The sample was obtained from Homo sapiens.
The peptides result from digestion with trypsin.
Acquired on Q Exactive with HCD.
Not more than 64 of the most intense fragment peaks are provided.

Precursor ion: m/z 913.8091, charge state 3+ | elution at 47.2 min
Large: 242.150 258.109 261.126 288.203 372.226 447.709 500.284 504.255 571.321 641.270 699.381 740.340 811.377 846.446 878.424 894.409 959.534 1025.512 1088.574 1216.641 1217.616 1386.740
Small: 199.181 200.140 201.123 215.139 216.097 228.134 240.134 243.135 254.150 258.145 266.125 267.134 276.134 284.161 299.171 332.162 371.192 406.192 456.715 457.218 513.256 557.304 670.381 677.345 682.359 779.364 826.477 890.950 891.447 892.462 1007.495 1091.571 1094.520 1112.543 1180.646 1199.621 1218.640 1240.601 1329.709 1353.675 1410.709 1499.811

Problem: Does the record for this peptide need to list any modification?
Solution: Reportable modification: yes; oxidation on M3.

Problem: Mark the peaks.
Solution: 288.20 = y2+, 500.28 = y4+, 571.32 = y5+, 699.38 = y6+, 846.45 = y7+, 959.53 = y8+, 1088.57 = y9+, 1216.64 = y10+, 1329.71 = y11+, 1386.74 = y12+, 1499.81 = y13+, 266.13 = b2+, 641.27 = b5+, 740.34 = b6+, 811.38 = b7+, 406.19 = b7++, 456.72 = b8++, 1025.51 = b9+, 513.26 = b9++, 1112.54 = b10+, 1240.60 = b11+, 1353.68 = b12+, 677.35 = b12++, 1410.71 = b13+, 890.95 = b16++, 682.36 = y6-NH3+, 894.41 = b8-H2O+, 447.71 = b8-H2O++, 1007.50 = b9-H2O+, 504.26 = b9-H2O++, 1094.52 = b10-H2O+, 1217.62 = b22-H2O++, 201.12 = int LS, 215.14 = int TL, 216.10 = int SQ, 242.15 = int QL, 243.14 = int EL, 258.11 = int QE, 276.13 = int FQ, 299.17 = int QLG, 371.19 = int LQE, 891.45 = b16++ M+1

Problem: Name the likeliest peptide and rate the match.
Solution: HQM[+15.9949]DLVATLSQLGLQELFQAPDLR, probability 0.99

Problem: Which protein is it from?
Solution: Alpha-2-antiplasmin (SERPINF2, P08697), residues 343 to 366.

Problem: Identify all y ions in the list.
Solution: y2, y4, y5, y6, y7, y8, y9, y10, y11, y12 and y13.

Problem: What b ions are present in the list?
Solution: b2, b5, b6, b7, b8, b9, b10, b11, b12, b13 and b16.